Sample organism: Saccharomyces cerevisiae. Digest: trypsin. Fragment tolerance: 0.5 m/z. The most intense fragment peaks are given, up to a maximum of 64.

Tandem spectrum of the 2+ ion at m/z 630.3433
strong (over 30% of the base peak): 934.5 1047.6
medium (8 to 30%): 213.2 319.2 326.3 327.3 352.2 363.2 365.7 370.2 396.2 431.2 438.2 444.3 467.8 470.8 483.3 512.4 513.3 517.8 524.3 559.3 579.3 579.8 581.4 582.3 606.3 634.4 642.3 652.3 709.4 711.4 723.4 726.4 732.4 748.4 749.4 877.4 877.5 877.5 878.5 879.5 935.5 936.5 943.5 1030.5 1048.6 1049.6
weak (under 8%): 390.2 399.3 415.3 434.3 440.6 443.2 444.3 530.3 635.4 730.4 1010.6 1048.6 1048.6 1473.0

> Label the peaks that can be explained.
y9 (934.5) | y10 (1047.6) | y9 M+1 (935.5) | y3 (319.2) | y7 (748.4) | y8 (877.5) | y6 (634.4) | b3 (326.3) | y9^2 (467.8) | y10^2 (524.3) | b2 (213.2) | b5 (512.4) | y10-17 (1030.5) | y4 (434.3) | y7-18 (730.4) | y5-17 (530.3) | y10 M+1 (1048.6) | y6 M+1 (635.4)

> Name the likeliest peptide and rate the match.
LVLGENSLDATK
Match probability: 99%

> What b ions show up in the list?
b2, b3 and b5.